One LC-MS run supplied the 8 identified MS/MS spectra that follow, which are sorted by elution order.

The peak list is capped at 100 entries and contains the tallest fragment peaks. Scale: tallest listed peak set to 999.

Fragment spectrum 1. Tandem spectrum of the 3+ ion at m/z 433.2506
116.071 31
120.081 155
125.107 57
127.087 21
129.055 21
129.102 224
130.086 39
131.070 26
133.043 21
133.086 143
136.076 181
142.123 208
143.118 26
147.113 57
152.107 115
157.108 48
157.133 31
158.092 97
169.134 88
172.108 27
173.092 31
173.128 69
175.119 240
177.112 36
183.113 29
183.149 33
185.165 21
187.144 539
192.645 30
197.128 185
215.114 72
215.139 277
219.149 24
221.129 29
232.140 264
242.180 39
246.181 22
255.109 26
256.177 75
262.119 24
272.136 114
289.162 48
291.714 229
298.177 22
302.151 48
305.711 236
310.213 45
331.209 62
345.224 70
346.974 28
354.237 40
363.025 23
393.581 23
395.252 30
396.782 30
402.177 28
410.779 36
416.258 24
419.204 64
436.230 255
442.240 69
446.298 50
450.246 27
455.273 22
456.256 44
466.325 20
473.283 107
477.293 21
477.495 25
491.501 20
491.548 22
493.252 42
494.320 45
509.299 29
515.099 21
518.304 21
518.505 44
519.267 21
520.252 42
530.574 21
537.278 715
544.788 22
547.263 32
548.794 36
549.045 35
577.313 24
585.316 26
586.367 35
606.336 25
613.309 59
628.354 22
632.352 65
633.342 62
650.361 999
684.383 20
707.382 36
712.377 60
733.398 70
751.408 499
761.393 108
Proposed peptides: {"ALGHAYVIQLGR": "99%"}
Fragment ions: 232.140 y_2 | 175.119 y_1 | 136.076 imm(Y) | 473.283 y_4 | 158.092 y_1-NH3 | 215.114 y_2-NH3 | 345.224 y_3 | 712.377 b_7 | 613.309 b_6 | 157.108 y_1-H2O | 456.256 y_4-NH3 | 548.794 y_10-NH3^2+ | 586.367 y_5 | 157.133 a_2 | 450.246 b_5 | 585.316 a_6 | 455.273 y_4-H2O | 684.383 a_7

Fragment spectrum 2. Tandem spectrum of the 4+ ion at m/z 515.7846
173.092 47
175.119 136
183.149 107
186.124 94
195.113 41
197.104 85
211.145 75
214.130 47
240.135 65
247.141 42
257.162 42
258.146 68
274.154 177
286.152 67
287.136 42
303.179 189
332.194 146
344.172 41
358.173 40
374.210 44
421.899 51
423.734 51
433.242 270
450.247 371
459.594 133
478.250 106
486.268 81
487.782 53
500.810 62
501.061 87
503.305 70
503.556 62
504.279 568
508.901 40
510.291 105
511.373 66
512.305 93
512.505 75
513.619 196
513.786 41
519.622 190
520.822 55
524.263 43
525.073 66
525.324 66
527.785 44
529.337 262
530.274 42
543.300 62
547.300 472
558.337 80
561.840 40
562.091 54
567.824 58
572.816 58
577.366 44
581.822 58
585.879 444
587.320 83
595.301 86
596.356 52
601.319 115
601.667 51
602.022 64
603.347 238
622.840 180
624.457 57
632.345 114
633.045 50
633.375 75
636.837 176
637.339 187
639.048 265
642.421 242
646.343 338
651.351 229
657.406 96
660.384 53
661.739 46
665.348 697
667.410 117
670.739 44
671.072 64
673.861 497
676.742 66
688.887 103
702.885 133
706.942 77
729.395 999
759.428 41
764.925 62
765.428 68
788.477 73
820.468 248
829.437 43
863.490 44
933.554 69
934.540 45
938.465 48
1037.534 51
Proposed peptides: {"GRFYAFGRVFAGKVATGQK": "99%"}
Fragment ions: 729.395 b_13^2+ | 665.348 b_12^2+ | 504.279 y_5 | 433.242 y_4 | 603.347 y_6 | 519.622 b_14^3+ | 637.339 b_11^2+ isotope | 636.837 b_11^2+ | 332.194 y_3 | 601.319 b_10^2+ | 478.250 b_8^2+ | 595.301 b_5 | 197.104 b_2-NH3 | 486.268 y_5-H2O | 258.146 y_2-NH3 | 543.300 b_15^3+ | 1037.534 b_9-NH3 | 938.465 b_8-NH3 | 214.130 b_2 | 527.785 b_9^2+ | 524.263 b_4 | 287.136 int. TGQ | 257.162 y_2-H2O | 344.172 b_3-NH3 | 358.173 int. ATGQ

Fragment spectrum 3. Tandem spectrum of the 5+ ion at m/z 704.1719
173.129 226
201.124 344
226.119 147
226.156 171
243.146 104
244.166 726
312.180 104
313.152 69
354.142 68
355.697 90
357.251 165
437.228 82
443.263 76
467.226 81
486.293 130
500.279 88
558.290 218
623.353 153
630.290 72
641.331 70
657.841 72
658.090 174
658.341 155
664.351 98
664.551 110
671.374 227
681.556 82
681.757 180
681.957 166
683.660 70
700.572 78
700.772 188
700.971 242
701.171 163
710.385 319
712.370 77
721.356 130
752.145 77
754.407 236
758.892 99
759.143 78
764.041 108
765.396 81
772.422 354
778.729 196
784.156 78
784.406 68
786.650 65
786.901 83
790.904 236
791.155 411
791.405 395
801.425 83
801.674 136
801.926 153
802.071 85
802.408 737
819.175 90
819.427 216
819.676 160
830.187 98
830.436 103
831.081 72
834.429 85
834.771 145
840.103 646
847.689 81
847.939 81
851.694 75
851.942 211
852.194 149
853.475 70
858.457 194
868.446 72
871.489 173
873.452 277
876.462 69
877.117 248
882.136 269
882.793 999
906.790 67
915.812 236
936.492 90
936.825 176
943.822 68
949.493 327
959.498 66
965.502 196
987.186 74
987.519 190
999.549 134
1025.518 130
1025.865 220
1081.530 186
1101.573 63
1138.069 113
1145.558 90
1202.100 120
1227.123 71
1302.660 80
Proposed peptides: {"LSNKDITVQIAYARIEGDRVVC[Carbamidomethyl]AAYSHELPK": "99%"}
Fragment ions: 882.793 y_23^3+ | 802.408 y_21^3+ | 244.166 y_2 | 840.103 y_22^3+ | 772.422 b_7 | 201.124 b_2 | 949.493 y_25^3+ | 710.385 y_6 | 873.452 y_7 | 882.136 b_24^3+ | 700.971 p-NH3^5+ isotope | 754.407 b_7-H2O | 915.812 y_24^3+ | 671.374 b_6 | 173.129 a_2 | 558.290 b_5 | 965.502 b_26^3+ | 778.729 y_20^3+ | 858.457 b_23^3+ | 987.519 y_26^3+ isotope | 700.772 p-NH3^5+ | 681.757 y_30^5+ isotope | 936.825 b_25^3+ isotope | 871.489 b_8 | 226.156 y_2-H2O | 681.957 y_30^5+ 2nd isotope | 357.251 y_3 | 701.171 p-NH3^5+ 2nd isotope | 623.353 y_5 | 834.771 b_22^3+ | 999.549 b_9 | 486.293 y_4 | 243.146 int. NK | 312.180 y_5^2+ | 355.697 y_6^2+ | 936.492 b_25^3+ | 500.279 b_9^2+ | 681.556 y_30^5+ | 437.228 y_7^2+ | 467.226 int. SHEL | 765.396 y_13^2+ | 700.572 p-H2O^5+ | 443.263 b_4 | 987.186 y_26^3+ | 853.475 b_8-H2O | 354.142 int. SHE

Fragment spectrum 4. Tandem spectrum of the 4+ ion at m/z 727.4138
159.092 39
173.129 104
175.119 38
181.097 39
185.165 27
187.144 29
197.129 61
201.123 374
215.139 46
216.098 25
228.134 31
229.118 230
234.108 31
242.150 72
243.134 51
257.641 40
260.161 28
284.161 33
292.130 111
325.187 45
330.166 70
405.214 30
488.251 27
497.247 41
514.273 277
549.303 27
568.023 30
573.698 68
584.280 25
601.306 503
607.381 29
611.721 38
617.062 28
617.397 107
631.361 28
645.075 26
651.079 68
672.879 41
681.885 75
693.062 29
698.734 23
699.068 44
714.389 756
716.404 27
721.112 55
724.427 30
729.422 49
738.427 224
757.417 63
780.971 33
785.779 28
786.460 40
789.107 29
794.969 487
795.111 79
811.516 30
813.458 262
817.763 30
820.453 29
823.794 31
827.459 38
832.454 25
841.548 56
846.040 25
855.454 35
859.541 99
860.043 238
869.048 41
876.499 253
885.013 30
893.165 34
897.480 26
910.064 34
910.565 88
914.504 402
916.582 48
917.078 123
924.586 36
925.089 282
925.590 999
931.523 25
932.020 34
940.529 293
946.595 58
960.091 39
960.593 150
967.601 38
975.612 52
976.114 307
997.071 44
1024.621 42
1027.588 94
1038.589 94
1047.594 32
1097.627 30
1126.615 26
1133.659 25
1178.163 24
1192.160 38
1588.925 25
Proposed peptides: {"TEKKKLIEYQTLLYQITVISPNQR": "99%"}
Fragment ions: 714.389 y_6 | 601.306 y_5 | 794.969 b_13^2+ | 914.504 y_8 | 201.123 int. TV | 940.529 b_15^2+ | 514.273 y_4 | 813.458 y_7 | 876.499 b_14^2+ | 738.427 b_12^2+ | 292.130 int. YQ | 173.129 int. TV-CO | 1027.588 y_9 | 1038.589 b_17-H2O^2+ | 681.885 b_11^2+ | 242.150 int. QI | 197.129 int. TL-H2O | 841.548 b_7 | 243.134 int. IE | 729.422 b_12-H2O^2+ | 215.139 int. TL | 699.068 b_17^3+ isotope | 997.071 b_16^2+ | 497.247 y_4-NH3 | 672.879 b_11-H2O^2+ | 257.641 y_4^2+ | 786.460 b_13-NH3^2+ | 175.119 y_1 | 932.020 b_15-NH3^2+ | 1047.594 b_17^2+ | 405.214 int. LYQ | 187.144 int. TL-CO | 631.361 b_10^2+ | 716.404 y_12^2+ | 897.480 y_8-NH3 | 931.523 b_15-H2O^2+ | 584.280 y_5-NH3 | 1133.659 b_9 | 1588.925 b_13 | 698.734 b_17^3+

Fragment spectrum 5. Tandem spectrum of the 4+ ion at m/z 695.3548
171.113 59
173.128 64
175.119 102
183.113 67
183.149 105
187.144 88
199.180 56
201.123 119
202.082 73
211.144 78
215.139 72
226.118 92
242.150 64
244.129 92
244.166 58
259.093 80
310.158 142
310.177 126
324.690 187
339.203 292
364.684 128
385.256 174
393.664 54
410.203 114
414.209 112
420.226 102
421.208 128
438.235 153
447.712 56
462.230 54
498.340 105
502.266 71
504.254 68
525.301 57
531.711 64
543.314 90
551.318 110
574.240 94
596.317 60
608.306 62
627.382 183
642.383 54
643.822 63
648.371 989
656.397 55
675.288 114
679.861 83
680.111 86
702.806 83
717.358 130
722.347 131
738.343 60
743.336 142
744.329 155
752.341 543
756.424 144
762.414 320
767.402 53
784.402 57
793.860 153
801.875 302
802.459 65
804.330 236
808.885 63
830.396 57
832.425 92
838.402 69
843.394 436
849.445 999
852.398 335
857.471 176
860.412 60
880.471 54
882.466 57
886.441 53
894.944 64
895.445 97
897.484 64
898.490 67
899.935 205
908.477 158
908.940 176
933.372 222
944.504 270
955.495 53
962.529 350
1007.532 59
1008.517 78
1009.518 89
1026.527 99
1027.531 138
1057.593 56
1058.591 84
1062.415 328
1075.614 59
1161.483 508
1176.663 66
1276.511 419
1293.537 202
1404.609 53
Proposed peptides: {"RAGEC[Carbamidomethyl]TEEEVDKVVTIISNPLQYK": "99%"}
Fragment ions: 849.445 y_7 | 648.371 y_5 | 752.341 b_13^2+ | 1161.483 b_10 | 843.394 b_15-H2O^2+ | 1276.511 b_11 | 962.529 y_8 | 852.398 b_15^2+ | 1062.415 b_9 | 762.414 y_6 | 801.875 b_14^2+ | 339.203 int. PLQ | 804.330 b_7 | 933.372 b_8 | 899.935 b_16-H2O^2+ | 324.690 y_5^2+ | 908.940 b_16^2+ | 438.235 y_3 | 743.336 b_13-H2O^2+ | 421.208 y_3-NH3 | 310.177 y_2 | 201.123 int. VT | 675.288 b_6 | 414.209 b_4 | 551.318 y_4 | 183.149 int. PL-CO | 420.226 y_3-H2O | 574.240 b_5 | 244.129 int. DK | 832.425 y_7-NH3 | 187.144 int. TI-CO | 1058.591 y_9-NH3 | 702.806 b_12^2+ | 259.093 int. EE | 211.144 int. PL | 202.082 int. SN | 215.139 int. TI | 502.266 int. PLQY | 183.113 int. VT-H2O | 1176.663 y_10 | 242.150 int. LQ | 531.711 b_9^2+ | 173.128 int. VT-CO | 1075.614 y_9 | 393.664 b_7-H2O^2+ | 1404.609 b_12

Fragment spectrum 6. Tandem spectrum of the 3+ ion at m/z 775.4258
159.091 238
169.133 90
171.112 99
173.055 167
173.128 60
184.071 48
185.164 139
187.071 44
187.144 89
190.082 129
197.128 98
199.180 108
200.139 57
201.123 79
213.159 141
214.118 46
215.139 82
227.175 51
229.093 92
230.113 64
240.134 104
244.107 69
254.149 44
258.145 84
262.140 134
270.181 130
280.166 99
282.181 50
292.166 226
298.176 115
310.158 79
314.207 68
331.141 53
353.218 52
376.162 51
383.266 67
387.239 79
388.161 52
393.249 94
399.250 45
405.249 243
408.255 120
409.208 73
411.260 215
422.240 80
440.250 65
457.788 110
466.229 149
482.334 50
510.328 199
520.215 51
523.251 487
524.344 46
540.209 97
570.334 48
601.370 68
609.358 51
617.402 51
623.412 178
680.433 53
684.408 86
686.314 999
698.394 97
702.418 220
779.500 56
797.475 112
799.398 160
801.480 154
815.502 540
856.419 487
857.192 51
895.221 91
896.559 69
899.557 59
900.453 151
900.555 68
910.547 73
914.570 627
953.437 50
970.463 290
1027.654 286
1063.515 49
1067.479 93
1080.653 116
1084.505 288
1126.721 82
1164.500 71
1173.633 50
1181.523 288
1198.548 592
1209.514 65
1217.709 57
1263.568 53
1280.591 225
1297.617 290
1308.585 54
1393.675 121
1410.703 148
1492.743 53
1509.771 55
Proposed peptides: {"YKLPVTIVIVNNNGIYGGFDK": "99%"}
Fragment ions: 686.314 y_6 | 914.570 b_8 | 1198.548 y_11 | 815.502 b_7 | 523.251 y_5 | 856.419 y_8 | 1297.617 y_12 | 970.463 y_9 | 1084.505 y_10 | 1181.523 y_11-NH3 | 1027.654 b_9 | 405.249 b_3 | 292.166 b_2 | 1280.591 y_12-NH3 | 702.418 b_6 | 411.260 int. LPVT | 510.328 int. PVTIV | 623.412 int. PVTIVI | 799.398 y_7 | 466.229 y_4 | 1410.703 y_13 | 213.159 int. IV | 185.164 int. IV-CO | 262.140 y_2 | 1393.675 y_13-NH3 | 408.255 b_7^2+ | 298.176 int. PVT | 457.788 b_8^2+ | 171.112 int. GI | 280.166 int. PVT-H2O | 197.128 int. PV | 1067.479 y_10-NH3 | 229.093 int. NN | 169.133 int. PV-CO | 187.144 int. TI-CO | 684.408 b_6-H2O | 215.139 int. TI | 1126.721 b_10 | 201.123 int. VT | 387.239 b_3-H2O | 409.208 y_3 | 896.559 b_8-H2O | 601.370 b_5 | 314.207 int. VTI | 173.128 int. VT-CO | 1509.771 y_14 | 1492.743 y_14-NH3 | 953.437 y_9-NH3 | 214.118 int. VN | 399.250 b_7-H2O^2+
Probably co-isolated: ADTQLLLLRLTKGEISKHGLLVQLANPR (4+), giving 187.071 b_2 | 570.334 y_5 | 698.394 y_6 | 910.547 y_8 | 1080.653 y_10 | 1217.709 y_11

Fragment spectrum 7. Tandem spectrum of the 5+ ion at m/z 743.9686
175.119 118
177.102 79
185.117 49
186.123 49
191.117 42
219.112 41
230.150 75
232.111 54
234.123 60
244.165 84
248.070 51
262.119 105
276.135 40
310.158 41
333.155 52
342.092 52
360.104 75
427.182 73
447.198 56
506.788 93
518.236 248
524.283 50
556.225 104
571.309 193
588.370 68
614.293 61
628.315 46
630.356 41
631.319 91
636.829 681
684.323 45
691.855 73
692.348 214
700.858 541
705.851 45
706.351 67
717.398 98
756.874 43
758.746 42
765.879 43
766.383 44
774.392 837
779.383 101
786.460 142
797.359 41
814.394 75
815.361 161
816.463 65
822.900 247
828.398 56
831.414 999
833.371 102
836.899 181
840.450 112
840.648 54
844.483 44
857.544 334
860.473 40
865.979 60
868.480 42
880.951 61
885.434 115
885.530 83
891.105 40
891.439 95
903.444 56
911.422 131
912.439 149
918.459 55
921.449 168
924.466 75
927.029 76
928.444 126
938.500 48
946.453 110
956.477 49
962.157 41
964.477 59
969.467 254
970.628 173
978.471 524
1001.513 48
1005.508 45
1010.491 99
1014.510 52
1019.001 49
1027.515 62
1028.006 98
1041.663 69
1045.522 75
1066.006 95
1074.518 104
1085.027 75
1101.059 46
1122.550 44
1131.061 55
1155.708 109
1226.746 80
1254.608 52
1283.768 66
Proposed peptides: {"EDDITKMLVATTHLGSENVNFQMEQYVYKRR": "99%"}
Fragment ions: 831.414 y_12^2+ | 774.392 y_11^2+ | 636.829 y_9^2+ | 700.858 y_10^2+ | 978.471 b_18^2+ | 969.467 b_18-H2O^2+ | 822.900 y_12-NH3^2+ | 692.348 y_10-NH3^2+ | 571.309 y_8^2+ | 921.449 b_17^2+ | 815.361 b_7-H2O | 912.439 b_17-H2O^2+ | 928.444 b_8-H2O | 175.119 y_1 | 946.453 b_8 | 262.119 int. NF | 556.225 b_5-H2O | 1074.518 y_17^2+ | 833.371 b_7 | 1028.006 b_19^2+ | 1066.006 y_17-NH3^2+ | 891.439 y_22^3+ isotope | 506.788 y_7^2+ | 360.104 b_3 | 1045.522 b_9 | 230.150 int. TK | 1085.027 b_20^2+ | 691.855 y_10-H2O^2+ | 1027.515 b_9-H2O | 880.951 y_13^2+ | 234.123 int. NF-CO | 918.459 a_8 | 1131.061 y_18^2+ | 342.092 b_3-H2O | 1019.001 b_19-H2O^2+ | 628.315 y_9-NH3^2+ | 1005.508 y_25^3+ | 684.323 b_6-H2O | 766.383 y_11-NH3^2+ isotope | 1122.550 y_18-NH3^2+ | 765.879 y_11-NH3^2+ | 276.135 int. FQ | 891.105 y_22^3+

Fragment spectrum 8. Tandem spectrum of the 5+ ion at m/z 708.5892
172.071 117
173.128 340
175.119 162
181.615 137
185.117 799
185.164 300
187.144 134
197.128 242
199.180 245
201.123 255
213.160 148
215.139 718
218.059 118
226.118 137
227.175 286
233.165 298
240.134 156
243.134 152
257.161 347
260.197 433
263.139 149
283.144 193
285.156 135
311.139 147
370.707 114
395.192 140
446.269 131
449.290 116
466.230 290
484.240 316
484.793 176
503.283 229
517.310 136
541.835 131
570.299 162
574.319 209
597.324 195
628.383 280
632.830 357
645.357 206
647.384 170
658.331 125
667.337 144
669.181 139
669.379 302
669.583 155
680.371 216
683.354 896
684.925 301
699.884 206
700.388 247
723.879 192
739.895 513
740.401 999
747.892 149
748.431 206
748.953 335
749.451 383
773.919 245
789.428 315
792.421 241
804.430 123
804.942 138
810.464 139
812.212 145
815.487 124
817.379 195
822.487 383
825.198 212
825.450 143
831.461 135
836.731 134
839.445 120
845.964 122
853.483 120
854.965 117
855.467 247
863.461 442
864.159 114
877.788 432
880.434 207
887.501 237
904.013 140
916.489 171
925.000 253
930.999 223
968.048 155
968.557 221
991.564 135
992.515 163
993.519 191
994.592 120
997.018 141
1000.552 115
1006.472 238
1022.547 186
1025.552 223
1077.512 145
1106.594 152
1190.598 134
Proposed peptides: {"ELSTALQQFSKDKTISAIVLTGSEKAFAAGADIK": "90%"}
Fragment ions: 683.354 y_14^2+ | 215.139 a_2 | 739.895 y_15^2+ | 863.461 y_9 | 260.197 y_2 | 632.830 y_13^2+ | 484.240 b_5-H2O | 789.428 y_16^2+ | 792.421 y_8 | 503.283 y_5 | 574.319 y_6 | 645.357 y_7 | 597.324 b_6-H2O | 1022.547 b_19-NH3^2+ | 243.134 b_2 | 991.564 y_10 | 1190.598 y_12-NH3

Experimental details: The biological source of the sample is Drosophila melanogaster. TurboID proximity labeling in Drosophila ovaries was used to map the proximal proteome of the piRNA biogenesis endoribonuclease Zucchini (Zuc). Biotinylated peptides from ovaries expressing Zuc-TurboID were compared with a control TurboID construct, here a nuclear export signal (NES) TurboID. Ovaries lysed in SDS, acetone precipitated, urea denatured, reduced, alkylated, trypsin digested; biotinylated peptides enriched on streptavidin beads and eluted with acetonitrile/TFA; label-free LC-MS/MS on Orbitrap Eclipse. The enzyme used for digestion was trypsin. Note that the data were acquired on Orbitrap Eclipse with HCD fragmentation.